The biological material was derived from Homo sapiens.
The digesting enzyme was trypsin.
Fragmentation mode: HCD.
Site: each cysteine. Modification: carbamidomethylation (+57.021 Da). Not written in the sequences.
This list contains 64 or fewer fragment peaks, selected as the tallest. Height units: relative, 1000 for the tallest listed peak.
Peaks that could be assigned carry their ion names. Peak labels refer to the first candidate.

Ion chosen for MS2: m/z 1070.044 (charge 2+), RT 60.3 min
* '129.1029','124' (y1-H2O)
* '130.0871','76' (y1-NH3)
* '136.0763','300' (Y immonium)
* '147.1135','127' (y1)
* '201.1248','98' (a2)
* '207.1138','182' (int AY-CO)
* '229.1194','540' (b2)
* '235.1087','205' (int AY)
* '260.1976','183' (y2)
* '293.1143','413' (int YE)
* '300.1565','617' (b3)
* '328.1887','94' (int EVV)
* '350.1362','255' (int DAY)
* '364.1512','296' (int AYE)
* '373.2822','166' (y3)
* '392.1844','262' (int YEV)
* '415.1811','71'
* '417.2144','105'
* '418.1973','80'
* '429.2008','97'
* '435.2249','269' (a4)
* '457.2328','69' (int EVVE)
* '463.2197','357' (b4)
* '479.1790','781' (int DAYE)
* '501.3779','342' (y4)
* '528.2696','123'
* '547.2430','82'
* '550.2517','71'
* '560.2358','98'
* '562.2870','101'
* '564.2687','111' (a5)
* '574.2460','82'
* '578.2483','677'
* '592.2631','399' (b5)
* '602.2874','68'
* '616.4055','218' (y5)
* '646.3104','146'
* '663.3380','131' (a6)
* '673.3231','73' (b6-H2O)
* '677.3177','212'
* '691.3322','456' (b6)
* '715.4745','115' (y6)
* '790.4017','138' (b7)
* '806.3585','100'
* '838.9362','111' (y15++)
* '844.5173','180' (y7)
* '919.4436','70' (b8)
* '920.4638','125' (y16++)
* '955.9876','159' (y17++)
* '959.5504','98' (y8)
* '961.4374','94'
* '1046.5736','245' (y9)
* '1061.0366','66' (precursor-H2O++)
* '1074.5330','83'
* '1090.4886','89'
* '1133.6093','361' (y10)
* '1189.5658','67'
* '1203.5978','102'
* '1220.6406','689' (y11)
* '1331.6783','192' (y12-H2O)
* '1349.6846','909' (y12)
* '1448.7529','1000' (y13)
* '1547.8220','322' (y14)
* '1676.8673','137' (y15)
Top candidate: IDAYEVVESSSDEVDKLLK 99%
Mods: none
Elemental formula: C93H151N21O36
Theoretical neutral mass: 2138.0631 Da
Matched intensity: 83%
From protein: Pleckstrin homology domain-containing family G member 5 (PLEKHG5, O94827)
Residues: 545-563
Residues whose order the peaks leave open: I1-D2